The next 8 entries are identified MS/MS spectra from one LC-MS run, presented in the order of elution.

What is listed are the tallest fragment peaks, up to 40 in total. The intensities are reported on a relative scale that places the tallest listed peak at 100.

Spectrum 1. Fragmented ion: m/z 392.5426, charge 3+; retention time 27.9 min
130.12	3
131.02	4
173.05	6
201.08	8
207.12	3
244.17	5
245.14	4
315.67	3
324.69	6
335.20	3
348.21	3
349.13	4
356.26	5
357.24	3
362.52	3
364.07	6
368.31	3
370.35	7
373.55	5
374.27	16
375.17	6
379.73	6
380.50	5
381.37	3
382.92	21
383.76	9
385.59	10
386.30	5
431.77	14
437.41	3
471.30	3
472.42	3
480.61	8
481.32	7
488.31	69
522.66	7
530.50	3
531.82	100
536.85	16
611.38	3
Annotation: b2 at 201.08; y5++ at 324.69; y7++ at 431.77; y8++ at 488.31; y9++ at 531.82
Putative peptide: ISIVDEDEKK
Estimated confidence: 0.90
Monoisotopic mass: 1174.6081 Da
Share of listed intensity explained: 49%
Residues whose order the peaks leave open: V4-D5, E6-K10

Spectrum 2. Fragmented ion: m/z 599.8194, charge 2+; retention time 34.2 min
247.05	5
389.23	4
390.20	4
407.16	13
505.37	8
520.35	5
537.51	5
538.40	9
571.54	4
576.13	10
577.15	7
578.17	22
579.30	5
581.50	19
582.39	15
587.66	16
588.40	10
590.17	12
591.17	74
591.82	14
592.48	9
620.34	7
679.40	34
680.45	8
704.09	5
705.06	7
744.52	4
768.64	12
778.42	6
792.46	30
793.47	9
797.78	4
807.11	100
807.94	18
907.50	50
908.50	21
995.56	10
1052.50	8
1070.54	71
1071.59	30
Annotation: b3-H2O at 389.23; b3 at 407.16; y5 at 505.37; b4 at 520.35; precursor-H2O++ at 591.17; y6 at 592.48; y7 at 679.40; y7 iso1 at 680.45; y8 at 792.46; y8 iso1 at 793.47; y9 at 907.50; y9 iso1 at 908.50; b9 at 995.56; y10 at 1070.54; y10 iso1 at 1071.59
Putative peptide: KYDISSSTLGK
Estimated confidence: 0.99
Monoisotopic mass: 1197.6241 Da
Share of listed intensity explained: 53%
Organism: Clostridioides difficile
Residues whose order the peaks leave open: S7-L9, G10-K11

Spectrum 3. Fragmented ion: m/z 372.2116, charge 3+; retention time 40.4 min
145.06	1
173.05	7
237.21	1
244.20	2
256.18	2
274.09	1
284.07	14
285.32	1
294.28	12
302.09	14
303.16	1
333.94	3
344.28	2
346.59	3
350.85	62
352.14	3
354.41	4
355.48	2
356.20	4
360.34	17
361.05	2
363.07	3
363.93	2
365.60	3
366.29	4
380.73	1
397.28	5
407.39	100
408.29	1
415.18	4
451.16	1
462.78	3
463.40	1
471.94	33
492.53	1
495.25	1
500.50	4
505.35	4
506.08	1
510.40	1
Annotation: b2 at 173.05; b3-H2O at 284.07; y5++ at 294.28; b3 at 302.09; y6++ at 350.85; y3 at 360.34; y7++ at 407.39; b4 at 415.18; y8++ at 471.94; y9++ at 500.50
Putative peptide: DGEILNIGKR
Estimated confidence: 0.99
Monoisotopic mass: 1113.6142 Da
Share of listed intensity explained: 80%
Organism: Clostridioides difficile
Residues whose order the peaks leave open: N6-I7, G8-R10

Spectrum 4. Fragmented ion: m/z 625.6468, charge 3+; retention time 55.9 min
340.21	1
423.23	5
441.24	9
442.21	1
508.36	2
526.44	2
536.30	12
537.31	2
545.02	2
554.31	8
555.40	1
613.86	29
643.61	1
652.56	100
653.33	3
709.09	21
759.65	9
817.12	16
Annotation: b4-H2O at 441.24; b4-H2O iso1 at 442.21; b5-H2O at 554.31; b5-H2O iso1 at 555.40; y12++ at 652.56; y13++ at 709.09; y14++ at 759.65; y15++ at 817.12
Putative peptide: ELDTLPAEMDKTGVMPK
Estimated confidence: 0.90
Monoisotopic mass: 1873.9165 Da
Share of listed intensity explained: 74%
Organism: Clostridioides difficile
Residues whose order the peaks leave open: E1-L2, P6-K17

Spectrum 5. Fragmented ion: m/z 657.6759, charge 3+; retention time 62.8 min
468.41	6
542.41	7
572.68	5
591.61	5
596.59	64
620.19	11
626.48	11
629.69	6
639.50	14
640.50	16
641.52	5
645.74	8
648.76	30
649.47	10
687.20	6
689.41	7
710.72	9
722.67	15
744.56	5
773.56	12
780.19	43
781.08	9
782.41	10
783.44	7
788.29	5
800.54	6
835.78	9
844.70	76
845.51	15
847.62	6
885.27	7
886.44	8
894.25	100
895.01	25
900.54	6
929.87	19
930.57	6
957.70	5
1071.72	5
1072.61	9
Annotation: y15+++ at 596.59; y16+++ at 620.19; b12-H2O++ at 640.50; b12++ at 649.47; y11++ at 687.20; y12++ at 722.67; y13++ at 780.19; y14++ at 844.70; y15++ at 894.25; y7-NH3 at 900.54; y16++ at 929.87
Putative peptide: LAVEDANLDLDKVDRER
Estimated confidence: 0.99
Monoisotopic mass: 1970.0069 Da
Share of listed intensity explained: 58%
Organism: Clostridioides difficile
Residues whose order the peaks leave open: N7-K12, V13-R17

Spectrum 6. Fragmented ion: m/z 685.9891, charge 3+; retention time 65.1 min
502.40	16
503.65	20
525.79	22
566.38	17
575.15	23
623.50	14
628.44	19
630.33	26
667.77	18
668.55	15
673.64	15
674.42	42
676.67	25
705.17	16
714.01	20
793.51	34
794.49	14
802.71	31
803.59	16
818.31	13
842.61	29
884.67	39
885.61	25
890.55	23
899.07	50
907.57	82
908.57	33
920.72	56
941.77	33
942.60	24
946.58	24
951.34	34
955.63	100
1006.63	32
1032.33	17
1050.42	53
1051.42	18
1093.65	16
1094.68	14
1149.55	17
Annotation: y4 at 502.40; b10++ at 525.79; b11-H2O++ at 566.38; b11++ at 575.15; b12-H2O++ at 623.50; y5 at 630.33; y11++ at 676.67; b13++ at 714.01; y6 at 793.51; y6 iso1 at 794.49; b8-H2O at 818.31; b15++ at 842.61; b16++ at 899.07; y7 at 907.57; y7 iso1 at 908.57; y16++ at 920.72; b17-H2O++ at 946.58; b9 at 951.34; b17++ at 955.63; y8 at 1006.63; b10 at 1050.42; b10 iso1 at 1051.42; b11 at 1149.55
Putative peptide: SETSGDQMDVVNYQELLK
Estimated confidence: 0.90
Monoisotopic mass: 2054.9467 Da
Share of listed intensity explained: 66%
Organism: Clostridioides difficile
Residues whose order the peaks leave open: S1-E2, T3-Q7, M8-D9

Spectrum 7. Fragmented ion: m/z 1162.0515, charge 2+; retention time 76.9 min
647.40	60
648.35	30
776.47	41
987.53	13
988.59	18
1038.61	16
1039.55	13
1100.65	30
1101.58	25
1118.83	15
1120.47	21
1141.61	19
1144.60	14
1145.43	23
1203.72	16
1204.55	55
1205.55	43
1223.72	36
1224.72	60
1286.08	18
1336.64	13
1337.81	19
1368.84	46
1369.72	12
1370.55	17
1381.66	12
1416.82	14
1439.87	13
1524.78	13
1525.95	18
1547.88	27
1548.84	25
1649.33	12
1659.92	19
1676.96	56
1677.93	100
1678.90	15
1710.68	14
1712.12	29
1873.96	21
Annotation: y5 at 647.40; y5 iso1 at 648.35; y6 at 776.47; b10 at 987.53; y8 at 1038.61; y8 iso1 at 1039.55; b11 at 1100.65; b11 iso1 at 1101.58; y20++ at 1118.83; y10 at 1223.72; y11 at 1336.64; b14 at 1416.82; y13 at 1524.78; b15 at 1547.88; b15 iso1 at 1548.84; b16-NH3 at 1659.92; b16 at 1676.96; y15 at 1710.68
Putative peptide: SPVMVVADGMIGQMMEPVEFR
Estimated confidence: 0.90
Monoisotopic mass: 2322.0881 Da
Share of listed intensity explained: 43%
Organism: Clostridioides difficile
Residues whose order the peaks leave open: P2-V6, A7-D8, G9-M10, G12-Q13, P17-R21

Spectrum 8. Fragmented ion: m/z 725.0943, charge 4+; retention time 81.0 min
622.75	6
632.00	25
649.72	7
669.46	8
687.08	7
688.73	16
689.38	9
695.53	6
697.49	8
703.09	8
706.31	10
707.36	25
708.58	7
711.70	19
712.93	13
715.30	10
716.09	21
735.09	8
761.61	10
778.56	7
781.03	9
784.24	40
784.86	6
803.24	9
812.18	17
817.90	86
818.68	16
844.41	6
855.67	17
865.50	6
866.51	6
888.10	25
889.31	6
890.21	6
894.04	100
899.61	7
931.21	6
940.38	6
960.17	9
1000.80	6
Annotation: y11++ at 632.00; b6 at 695.53; b14++ at 761.61; y14++ at 781.03; y21+++ at 784.24; b21+++ at 803.24; y22+++ at 817.90; y23+++ at 855.67; y8 at 865.50; y24+++ at 894.04; y17++ at 931.21
Putative peptide: AFDITFADREGNLANPYHTSWGASTR
Estimated confidence: 0.99
Monoisotopic mass: 2896.3529 Da
Share of listed intensity explained: 51%
Organism: Clostridioides difficile
Residues whose order the peaks leave open: A1-F2, A7-R9, E10-N12, L13-A14, P16-H18, T19-W21, G22-R26

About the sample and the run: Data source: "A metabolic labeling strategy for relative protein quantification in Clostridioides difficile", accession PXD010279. The sample analysed here came from Clostridioides difficile 630. Conditions of this sample: strain: 630Δerm; material: cells; extract: cytosolic protein fraction; medium: brain heart infusion (BHI) complex medium; time: late exponential phase; internal standard: 15N-labelled cells grown on 15N-CDCM. The digestion used trypsin. MS/MS on LTQ Orbitrap Velos, fragmentation by CID. Fragment m/z values are accurate only to about 0.5.